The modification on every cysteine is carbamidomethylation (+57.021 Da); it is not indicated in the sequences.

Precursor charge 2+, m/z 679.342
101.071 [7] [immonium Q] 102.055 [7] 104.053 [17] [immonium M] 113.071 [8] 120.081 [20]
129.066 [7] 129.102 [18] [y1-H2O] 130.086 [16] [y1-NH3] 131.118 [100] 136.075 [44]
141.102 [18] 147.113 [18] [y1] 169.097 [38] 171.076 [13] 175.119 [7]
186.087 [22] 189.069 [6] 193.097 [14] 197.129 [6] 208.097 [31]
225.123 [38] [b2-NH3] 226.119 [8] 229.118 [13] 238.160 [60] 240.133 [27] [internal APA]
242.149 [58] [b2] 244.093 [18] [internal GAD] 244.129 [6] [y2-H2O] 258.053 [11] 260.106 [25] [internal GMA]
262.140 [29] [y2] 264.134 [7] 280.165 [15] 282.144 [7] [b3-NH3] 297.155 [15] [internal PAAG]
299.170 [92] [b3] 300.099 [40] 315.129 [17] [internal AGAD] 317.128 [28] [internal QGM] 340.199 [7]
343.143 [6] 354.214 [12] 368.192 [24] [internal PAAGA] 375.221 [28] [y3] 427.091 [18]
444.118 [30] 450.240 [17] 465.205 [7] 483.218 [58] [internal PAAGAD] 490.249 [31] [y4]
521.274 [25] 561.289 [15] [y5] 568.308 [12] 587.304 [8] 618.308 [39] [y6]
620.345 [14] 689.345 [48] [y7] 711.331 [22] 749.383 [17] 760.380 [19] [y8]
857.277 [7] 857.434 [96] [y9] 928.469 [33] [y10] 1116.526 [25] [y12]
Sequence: LQGMAPAAGADLDK, high
Modifications: none; Chemical formula: C57H96N16O20S; Theoretical neutral mass: 1356.6708 Da; Cleavages seen: 12 of 13; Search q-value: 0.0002; Taxon: Homo sapiens; Precursor neutral mass: 1356.669 Da; Stretches of unproven order: L1-Q2

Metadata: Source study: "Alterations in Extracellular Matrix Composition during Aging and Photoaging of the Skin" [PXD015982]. Derived from Homo sapiens. Sample conditions: material: skin, hip. Digestion: trypsin. Instrument used: LTQ Orbitrap Velos.